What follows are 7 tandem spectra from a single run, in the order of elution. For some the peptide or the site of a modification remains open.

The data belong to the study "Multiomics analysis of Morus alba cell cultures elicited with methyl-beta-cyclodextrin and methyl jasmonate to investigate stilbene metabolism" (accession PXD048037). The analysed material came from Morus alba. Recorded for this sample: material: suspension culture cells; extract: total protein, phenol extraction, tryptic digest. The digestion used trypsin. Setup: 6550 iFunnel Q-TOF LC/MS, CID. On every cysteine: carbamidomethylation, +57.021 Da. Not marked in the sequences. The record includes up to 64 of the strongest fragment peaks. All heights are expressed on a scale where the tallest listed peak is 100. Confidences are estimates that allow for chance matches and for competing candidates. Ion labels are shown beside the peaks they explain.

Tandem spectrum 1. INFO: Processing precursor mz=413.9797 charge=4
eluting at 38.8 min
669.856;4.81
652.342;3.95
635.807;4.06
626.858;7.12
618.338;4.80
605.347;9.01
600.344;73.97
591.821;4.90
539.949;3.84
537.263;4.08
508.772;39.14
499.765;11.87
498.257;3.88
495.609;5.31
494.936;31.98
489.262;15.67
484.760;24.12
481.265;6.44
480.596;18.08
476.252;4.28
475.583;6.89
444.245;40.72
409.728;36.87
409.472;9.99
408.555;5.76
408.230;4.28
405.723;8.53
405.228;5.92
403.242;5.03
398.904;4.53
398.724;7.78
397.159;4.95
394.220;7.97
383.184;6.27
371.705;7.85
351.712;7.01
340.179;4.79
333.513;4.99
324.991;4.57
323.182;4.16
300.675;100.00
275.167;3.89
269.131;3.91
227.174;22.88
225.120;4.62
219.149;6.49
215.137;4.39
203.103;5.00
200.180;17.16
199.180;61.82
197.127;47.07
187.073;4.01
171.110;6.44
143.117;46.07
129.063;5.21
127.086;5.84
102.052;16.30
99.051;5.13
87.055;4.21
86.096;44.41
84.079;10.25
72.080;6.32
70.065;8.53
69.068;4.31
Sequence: unknown

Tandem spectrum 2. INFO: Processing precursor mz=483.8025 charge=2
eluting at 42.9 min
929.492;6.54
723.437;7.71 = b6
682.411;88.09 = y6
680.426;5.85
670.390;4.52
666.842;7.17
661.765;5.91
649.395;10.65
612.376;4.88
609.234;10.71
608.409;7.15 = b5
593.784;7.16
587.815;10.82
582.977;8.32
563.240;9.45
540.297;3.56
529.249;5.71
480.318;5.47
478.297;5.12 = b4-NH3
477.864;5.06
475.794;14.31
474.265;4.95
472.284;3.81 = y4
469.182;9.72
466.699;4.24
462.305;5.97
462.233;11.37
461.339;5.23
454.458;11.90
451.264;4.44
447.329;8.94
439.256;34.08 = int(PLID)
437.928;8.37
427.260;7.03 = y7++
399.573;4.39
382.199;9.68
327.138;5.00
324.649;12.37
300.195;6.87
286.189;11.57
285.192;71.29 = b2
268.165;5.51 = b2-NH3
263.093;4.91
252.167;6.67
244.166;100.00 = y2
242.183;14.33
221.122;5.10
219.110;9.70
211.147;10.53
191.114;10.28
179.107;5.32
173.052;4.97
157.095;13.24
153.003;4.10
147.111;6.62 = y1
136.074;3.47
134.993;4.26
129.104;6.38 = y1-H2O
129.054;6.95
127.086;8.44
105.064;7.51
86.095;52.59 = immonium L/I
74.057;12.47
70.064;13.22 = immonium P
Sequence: IK(carb)PLIDPK
Probability correct: 85%
Also possible: -

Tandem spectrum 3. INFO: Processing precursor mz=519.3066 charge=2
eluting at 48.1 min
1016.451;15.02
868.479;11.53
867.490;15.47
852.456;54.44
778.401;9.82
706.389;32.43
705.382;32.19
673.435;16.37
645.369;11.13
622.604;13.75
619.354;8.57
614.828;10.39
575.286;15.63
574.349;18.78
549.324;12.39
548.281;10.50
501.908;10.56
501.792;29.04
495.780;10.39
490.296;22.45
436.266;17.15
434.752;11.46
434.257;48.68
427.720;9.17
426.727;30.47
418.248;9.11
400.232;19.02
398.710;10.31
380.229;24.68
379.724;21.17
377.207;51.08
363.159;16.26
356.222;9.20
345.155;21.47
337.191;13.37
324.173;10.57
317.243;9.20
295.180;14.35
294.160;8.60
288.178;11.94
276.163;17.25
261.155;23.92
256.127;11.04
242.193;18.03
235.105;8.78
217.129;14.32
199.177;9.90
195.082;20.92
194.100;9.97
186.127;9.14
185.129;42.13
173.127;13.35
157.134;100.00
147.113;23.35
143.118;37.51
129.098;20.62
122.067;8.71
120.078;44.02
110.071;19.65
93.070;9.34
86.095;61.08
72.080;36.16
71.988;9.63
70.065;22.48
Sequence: unidentified

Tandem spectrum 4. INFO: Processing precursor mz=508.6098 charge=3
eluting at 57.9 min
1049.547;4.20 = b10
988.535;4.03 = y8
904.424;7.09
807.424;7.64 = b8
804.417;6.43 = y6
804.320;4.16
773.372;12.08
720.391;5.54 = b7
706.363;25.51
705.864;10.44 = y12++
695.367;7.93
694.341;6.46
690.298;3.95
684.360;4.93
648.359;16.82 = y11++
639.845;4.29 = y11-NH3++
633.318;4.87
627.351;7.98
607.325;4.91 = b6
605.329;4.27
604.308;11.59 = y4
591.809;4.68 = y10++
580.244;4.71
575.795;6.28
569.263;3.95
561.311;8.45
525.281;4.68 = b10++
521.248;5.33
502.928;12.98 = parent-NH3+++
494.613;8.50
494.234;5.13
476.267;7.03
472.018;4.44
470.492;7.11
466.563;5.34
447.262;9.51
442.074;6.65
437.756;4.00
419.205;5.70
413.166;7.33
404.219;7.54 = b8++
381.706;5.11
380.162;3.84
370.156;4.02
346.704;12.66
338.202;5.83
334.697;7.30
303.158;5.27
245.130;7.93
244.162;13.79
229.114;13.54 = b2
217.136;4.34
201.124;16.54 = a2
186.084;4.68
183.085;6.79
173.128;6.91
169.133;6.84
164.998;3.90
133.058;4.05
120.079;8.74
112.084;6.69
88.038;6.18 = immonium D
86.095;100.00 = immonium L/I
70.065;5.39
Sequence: LDLGHALSLEK(carb)ER
Probability correct: 90%
Also possible: -

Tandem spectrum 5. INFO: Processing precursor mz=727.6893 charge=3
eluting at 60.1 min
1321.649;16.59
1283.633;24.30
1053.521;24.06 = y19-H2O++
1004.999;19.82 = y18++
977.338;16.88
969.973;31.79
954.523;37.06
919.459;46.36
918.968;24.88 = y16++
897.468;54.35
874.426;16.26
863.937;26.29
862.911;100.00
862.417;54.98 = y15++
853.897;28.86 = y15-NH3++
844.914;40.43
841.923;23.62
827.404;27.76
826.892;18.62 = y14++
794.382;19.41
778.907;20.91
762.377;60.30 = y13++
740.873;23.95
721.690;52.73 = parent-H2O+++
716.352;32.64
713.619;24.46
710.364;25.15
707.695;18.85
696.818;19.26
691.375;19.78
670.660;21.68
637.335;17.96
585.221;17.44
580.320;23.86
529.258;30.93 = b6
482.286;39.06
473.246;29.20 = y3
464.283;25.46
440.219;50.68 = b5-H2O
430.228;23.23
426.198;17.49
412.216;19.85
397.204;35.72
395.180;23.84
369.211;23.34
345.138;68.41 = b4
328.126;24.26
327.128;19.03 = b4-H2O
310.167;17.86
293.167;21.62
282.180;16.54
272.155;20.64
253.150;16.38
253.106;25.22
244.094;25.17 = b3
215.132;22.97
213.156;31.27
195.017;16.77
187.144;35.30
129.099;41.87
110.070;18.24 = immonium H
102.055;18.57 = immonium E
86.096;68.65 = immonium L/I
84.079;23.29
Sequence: GDATLAEGAAESLHVK(carb)DYKY
Probability correct: 15%
Also possible: GDATLAEGAAESLHVKDYK(carb)Y, 15%
Positional isomers that this scan does not fully resolve.

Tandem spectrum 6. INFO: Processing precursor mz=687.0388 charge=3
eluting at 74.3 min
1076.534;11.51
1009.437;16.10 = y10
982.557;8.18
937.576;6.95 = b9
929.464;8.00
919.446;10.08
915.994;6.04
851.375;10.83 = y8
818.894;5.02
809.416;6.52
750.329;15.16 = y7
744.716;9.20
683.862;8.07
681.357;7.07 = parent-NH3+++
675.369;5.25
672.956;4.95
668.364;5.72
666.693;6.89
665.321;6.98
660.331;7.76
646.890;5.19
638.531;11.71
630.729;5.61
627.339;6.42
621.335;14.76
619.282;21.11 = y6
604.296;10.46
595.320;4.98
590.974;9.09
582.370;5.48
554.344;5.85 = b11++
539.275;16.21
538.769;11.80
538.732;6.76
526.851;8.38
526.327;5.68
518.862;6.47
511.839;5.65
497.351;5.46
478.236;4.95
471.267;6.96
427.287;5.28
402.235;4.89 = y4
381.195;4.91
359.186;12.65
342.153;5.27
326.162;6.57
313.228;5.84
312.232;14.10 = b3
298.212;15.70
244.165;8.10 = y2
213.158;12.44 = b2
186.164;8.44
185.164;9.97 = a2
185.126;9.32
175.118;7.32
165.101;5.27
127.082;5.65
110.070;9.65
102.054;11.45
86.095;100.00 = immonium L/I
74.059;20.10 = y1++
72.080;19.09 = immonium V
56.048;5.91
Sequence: LVVLK(carb)LNGGLGTTMGCTGPK
Probability correct: 80%
Also possible: -

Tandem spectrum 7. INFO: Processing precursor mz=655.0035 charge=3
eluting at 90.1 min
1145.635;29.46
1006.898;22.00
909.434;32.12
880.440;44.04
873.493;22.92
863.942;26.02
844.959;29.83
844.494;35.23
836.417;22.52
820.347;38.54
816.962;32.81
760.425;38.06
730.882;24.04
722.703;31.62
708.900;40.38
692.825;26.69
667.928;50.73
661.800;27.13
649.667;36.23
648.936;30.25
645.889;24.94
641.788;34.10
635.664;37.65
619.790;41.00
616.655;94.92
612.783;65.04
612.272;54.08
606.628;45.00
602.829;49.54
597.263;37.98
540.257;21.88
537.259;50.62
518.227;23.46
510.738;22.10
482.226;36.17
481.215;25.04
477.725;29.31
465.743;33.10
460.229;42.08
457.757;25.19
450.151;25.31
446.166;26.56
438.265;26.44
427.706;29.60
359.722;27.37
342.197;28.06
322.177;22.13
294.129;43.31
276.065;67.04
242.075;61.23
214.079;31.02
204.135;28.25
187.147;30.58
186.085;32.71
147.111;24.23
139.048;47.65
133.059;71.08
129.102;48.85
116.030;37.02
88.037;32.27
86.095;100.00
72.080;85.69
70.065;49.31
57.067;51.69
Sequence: not identified